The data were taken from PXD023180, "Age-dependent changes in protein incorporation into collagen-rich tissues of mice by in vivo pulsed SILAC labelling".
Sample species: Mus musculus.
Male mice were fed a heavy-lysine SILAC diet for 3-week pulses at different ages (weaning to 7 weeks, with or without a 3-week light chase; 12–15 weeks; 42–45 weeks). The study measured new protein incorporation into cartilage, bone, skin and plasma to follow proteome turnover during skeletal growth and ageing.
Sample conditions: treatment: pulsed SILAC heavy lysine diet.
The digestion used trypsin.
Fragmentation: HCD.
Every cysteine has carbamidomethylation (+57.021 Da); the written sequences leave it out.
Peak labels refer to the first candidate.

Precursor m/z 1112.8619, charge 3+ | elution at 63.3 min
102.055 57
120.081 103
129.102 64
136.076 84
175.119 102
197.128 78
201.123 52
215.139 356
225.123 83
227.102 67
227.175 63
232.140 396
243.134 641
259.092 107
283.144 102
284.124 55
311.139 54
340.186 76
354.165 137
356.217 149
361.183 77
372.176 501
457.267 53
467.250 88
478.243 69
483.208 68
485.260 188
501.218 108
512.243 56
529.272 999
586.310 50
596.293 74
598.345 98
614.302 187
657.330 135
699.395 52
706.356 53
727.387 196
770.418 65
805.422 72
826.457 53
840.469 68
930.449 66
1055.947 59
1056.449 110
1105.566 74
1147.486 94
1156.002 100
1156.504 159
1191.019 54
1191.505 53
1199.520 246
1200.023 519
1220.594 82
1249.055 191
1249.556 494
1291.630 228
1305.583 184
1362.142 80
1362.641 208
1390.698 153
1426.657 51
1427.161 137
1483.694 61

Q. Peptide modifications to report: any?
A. Nope.

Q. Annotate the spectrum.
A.
- E immonium, 102.055
- y1, 175.119
- internal SL, 201.123
- a2, 215.139
- b2-H2O, 225.123
- internal LL, 227.175
- y2, 232.140
- b2, 243.134
- internal EE, 259.092
- b3-H2O, 354.165
- internal LEL, 356.217
- y3, 361.183
- b3, 372.176
- a4, 457.267
- b4-H2O, 467.250
- b4, 485.260
- internal EELE, 501.218
- y5-NH3, 512.243
- y5, 529.272
- a5, 586.310
- b5-H2O, 596.293
- b5, 614.302
- y6, 657.330
- a6, 699.395
- b6, 727.387
- y7, 770.418
- b7, 840.469
- y8, 930.449
- y18 2+, 1055.947
- y18 2+ iso1, 1056.449
- y20 2+, 1156.002
- y20 2+ iso1, 1156.504
- y21 2+, 1199.520
- y21 2+ iso1, 1200.023
- y22 2+, 1249.055
- y22 2+ iso1, 1249.556
- y24 2+, 1362.142
- y24 2+ iso1, 1362.641
- y25 2+, 1426.657
- y25 2+ iso1, 1427.161

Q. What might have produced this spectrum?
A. LEELELLVSSLREQCTMGTGCCLQPAEGR [99%]

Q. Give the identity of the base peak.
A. m/z 529.272 is assigned as y5, that is, the last 5 residues (PAEGR), charge 1+.